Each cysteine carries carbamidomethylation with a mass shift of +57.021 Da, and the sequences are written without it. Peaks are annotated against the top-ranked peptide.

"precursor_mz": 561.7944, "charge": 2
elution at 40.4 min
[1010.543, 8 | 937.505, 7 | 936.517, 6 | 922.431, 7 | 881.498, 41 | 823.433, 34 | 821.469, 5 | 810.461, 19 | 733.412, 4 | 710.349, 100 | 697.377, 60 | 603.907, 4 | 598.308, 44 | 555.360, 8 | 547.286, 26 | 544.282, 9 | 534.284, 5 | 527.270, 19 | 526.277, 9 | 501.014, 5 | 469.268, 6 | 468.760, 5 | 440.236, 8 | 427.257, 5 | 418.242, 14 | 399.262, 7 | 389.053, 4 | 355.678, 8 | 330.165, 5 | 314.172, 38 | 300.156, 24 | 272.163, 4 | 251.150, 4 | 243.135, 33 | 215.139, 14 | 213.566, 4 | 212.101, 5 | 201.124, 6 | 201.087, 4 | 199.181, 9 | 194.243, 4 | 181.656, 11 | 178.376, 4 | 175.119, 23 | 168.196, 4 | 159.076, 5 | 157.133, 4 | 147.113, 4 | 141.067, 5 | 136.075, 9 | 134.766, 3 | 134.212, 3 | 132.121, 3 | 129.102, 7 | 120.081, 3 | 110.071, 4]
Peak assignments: 175.119 -> y1, 418.242 -> y3, 547.286 -> y4, 710.349 -> y5, 355.678 -> y5 2+, 823.433 -> y6, 936.517 -> y7, 468.760 -> y7 2+, 526.277 -> y8 2+, 300.156 -> b3, 159.076 -> a2, 272.163 -> a3, 136.075 -> Imm-Y
Possible identities:
1. ADLIYEKDR [0.99]
PTMs: none | Molecular formula: C49H79N13O17 | Monoisotopic mass: 1121.5717 Da | Precursor error: +2.3 ppm | Matched intensity: 37% | Bonds covered: 7 of 8 | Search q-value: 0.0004 | Protein match: NADH-quinone oxidoreductase subunit I (nuoI, P9WJG9) | Location: 155-163 | Organism: Mycobacterium tuberculosis | Order taken from the database: K7-D8
Likely also present: IEAIVASGAHR, charge 2, m/z 562.31; its peaks: 243.135 -> b2, 314.172 -> b3, 427.257 -> b4, 440.236 -> y4, 527.270 -> y5, 598.308 -> y6, 697.377 -> y7, 810.461 -> y8, 881.498 -> y9, 1010.543 -> y10

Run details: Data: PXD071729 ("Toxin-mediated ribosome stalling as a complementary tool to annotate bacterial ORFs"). The sample originates from Mycobacterium tuberculosis H37Rv. Proteolysis: trypsin. For these measurements the instrument was Orbitrap Eclipse.